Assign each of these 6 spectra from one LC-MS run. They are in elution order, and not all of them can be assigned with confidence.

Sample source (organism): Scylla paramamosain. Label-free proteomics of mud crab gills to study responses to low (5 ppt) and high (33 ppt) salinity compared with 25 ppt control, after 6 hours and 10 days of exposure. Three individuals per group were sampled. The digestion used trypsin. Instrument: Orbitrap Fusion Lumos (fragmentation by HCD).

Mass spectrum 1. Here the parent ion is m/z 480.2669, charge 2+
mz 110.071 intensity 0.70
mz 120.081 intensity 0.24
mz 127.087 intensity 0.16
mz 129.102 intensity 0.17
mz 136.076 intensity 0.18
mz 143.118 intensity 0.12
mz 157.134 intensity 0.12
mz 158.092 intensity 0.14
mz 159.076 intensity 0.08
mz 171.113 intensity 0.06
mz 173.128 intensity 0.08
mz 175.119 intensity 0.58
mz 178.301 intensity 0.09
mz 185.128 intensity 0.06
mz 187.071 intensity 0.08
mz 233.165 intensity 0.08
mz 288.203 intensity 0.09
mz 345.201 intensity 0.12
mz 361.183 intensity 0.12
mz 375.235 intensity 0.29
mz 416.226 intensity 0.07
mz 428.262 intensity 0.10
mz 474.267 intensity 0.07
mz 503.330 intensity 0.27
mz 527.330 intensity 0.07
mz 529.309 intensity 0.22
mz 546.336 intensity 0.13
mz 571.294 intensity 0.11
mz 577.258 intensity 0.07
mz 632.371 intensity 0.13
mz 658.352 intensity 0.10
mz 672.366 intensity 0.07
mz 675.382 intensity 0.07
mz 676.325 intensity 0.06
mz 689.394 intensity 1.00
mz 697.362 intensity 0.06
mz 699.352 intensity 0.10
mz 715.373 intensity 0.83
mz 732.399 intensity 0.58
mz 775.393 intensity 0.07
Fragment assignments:
y_1	175.119
y_2	288.203
y_3	375.235
y_4	503.330
y_5	632.371
y_6	689.394
y_6^2+	345.201
y_1-NH3	158.092
y_6-NH3	672.366
Match: (+43.01)-GGIGEKSLR
Match confidence: more likely than not, 65%
Could also be: GGIGEK(+43.01)SLR [less likely, 20%]; something unlisted [less likely, 15%]
The site of the modification is ambiguous.
Protein's organism: Scylla paramamosain; Measured neutral mass: 958.519 Da

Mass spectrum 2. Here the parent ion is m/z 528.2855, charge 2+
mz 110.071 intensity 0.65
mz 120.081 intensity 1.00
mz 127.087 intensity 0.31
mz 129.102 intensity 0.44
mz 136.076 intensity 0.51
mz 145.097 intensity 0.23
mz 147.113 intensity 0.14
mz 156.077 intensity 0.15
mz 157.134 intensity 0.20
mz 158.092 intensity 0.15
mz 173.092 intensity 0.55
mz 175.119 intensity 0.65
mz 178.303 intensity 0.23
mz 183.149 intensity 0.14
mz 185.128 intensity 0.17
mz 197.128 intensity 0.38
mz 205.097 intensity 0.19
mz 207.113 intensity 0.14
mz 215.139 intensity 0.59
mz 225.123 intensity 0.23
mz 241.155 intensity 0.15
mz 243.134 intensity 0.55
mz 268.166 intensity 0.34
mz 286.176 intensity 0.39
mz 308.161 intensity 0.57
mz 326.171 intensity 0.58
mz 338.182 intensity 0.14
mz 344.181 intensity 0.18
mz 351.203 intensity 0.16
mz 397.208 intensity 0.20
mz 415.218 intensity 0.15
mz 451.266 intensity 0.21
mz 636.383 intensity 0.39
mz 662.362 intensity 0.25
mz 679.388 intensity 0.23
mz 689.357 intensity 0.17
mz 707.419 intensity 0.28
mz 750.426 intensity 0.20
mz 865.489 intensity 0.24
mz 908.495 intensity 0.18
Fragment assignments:
y_1	175.119
y_2	338.182
y_3	451.266
y_5	679.388
y_6	750.426
y_8	908.495
b_2	205.097
y_1-NH3	158.092
y_5-NH3	662.362
imm(F)	120.081
imm(Y)	136.076
Match: FGTAGK(+43.01)IYR
Match confidence: highly likely, 85%
Could also be: something unlisted [less likely, 15%]
Precursor error: +0.4 ppm; Protein's organism: Scylla paramamosain; Measured neutral mass: 1054.556 Da; Residues the ladder does not order: G5-K6

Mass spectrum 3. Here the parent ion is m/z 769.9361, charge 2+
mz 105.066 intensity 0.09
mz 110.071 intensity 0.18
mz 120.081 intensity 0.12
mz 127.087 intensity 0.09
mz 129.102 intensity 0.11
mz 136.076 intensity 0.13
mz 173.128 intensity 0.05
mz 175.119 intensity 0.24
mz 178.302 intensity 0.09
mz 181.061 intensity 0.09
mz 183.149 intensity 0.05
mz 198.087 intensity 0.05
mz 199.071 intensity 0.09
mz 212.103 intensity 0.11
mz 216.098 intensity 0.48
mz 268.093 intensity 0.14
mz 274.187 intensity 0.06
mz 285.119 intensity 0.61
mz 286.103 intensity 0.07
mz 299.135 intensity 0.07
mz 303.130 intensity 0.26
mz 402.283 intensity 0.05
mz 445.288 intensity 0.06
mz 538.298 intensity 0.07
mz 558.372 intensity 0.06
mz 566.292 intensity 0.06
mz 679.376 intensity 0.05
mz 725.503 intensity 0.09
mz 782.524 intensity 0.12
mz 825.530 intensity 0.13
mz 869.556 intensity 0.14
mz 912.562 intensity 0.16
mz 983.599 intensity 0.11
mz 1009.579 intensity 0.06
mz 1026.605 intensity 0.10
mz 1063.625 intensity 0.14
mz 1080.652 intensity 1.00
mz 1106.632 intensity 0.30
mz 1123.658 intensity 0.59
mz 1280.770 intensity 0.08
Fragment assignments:
y_1	175.119
y_2	274.187
y_3	445.288
y_4	558.372
y_7	825.530
y_8	912.562
y_9	1026.605
y_10	1123.658
b_2	216.098
b_3	303.130
y_9-NH3	1009.579
y_10-NH3	1106.632
b_2-H2O	198.087
b_2-NH3	199.071
b_3-H2O	285.119
b_3-NH3	286.103
int. PN	212.103
int. PNS	299.135
int. PNSGPI	566.292
Match: SQSLPNSGPIIK(+43.01)VR
Match confidence: highly likely, 85%
Could also be: something unlisted [less likely, 15%]
Precursor error: +0.0 ppm; Protein's organism: Scylla paramamosain; Measured neutral mass: 1537.858 Da; Residues the ladder does not order: S1-Q2, G8-I10

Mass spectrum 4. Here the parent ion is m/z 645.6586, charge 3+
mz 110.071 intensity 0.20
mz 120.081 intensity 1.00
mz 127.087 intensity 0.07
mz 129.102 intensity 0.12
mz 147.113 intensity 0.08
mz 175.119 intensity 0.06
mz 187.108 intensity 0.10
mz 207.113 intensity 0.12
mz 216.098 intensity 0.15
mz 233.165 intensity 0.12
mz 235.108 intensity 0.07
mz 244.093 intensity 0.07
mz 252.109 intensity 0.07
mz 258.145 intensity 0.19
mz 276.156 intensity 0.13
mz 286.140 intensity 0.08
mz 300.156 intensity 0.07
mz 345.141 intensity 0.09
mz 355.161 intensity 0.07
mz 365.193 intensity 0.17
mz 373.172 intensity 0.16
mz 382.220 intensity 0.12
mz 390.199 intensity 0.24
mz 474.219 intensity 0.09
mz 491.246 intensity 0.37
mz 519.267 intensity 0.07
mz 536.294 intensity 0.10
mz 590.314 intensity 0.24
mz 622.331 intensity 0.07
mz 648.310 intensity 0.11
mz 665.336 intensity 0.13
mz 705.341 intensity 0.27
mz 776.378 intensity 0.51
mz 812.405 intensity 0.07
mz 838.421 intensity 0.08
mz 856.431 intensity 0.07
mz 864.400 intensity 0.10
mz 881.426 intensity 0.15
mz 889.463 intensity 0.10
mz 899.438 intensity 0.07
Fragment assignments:
y_1	147.113
y_2	276.156
y_3	390.199
y_4	491.246
y_5	590.314
y_6	705.341
y_7	776.378
y_8	889.463
b_3	365.193
b_4	536.294
b_5	665.336
b_6	812.405
b_7	899.438
y_1-H2O	129.102
y_2-H2O	258.145
y_3-NH3	373.172
y_4-NH3	474.219
b_4-NH3	519.267
b_5-NH3	648.310
b_7-H2O	881.426
int. FS-CO	207.113
int. TN	216.098
int. FS	235.108
int. NE	244.093
int. NH	252.109
int. ADV	286.140
int. IAD	300.156
int. TNE	345.141
imm(H)	110.071
imm(F)	120.081
Match: LNHK(+43.01)EFSFIADVTNEK
Match confidence: highly likely, 90%
Precursor error: +0.3 ppm; Protein's organism: Scylla paramamosain; Measured neutral mass: 1933.954 Da; Residues the ladder does not order: L1-H3

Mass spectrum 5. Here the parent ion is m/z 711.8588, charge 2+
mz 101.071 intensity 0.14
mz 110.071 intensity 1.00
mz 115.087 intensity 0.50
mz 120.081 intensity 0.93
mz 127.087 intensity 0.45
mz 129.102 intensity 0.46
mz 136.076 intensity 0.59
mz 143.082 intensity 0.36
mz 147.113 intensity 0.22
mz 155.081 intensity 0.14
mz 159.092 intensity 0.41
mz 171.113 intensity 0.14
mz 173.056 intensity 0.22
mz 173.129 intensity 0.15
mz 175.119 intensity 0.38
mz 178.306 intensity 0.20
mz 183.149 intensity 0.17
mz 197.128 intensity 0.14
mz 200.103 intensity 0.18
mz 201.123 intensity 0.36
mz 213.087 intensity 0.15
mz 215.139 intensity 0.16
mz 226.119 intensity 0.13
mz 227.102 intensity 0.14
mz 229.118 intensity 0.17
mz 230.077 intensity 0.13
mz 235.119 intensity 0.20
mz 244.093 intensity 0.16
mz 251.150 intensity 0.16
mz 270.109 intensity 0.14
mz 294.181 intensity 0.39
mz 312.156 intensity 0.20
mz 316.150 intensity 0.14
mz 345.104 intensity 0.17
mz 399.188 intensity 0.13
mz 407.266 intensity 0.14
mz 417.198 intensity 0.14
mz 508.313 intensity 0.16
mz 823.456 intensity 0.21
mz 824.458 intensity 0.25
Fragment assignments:
y_1	147.113
y_2	294.181
y_3	407.266
y_4	508.313
y_7	823.456
b_2	143.082
b_3	200.103
y_1-H2O	129.102
a_2	115.087
int. GDG	230.077
int. AGD	244.093
int. DIS	316.150
int. GDGD	345.104
int. SLDT	417.198
imm(F)	120.081
Match: AAGDGDISLDTLFK
Match confidence: almost certain, 99%
Precursor error: -0.5 ppm; Protein's organism: Scylla paramamosain; Measured neutral mass: 1421.703 Da; Cleavage: one end was not made by the enzyme; Residues the ladder does not order: D4-I7, S8-D10

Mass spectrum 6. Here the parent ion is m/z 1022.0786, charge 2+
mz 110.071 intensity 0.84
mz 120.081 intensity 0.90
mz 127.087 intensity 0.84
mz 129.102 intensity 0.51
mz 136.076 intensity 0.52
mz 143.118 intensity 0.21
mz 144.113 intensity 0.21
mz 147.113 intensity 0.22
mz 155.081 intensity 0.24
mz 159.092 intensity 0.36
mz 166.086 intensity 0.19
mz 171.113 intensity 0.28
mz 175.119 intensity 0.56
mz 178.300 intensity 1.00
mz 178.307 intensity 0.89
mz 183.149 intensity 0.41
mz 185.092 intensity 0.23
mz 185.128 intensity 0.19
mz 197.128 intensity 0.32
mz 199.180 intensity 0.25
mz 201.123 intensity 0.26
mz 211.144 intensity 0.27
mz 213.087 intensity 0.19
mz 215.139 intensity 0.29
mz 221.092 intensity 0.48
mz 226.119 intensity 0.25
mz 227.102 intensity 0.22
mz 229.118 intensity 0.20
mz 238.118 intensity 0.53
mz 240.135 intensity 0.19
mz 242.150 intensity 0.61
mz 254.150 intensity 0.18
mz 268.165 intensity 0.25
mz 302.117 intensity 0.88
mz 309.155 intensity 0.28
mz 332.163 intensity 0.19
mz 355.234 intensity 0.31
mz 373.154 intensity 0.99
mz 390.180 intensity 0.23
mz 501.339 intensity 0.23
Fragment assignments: none made
Match: unknown
Measured neutral mass: 2042.143 Da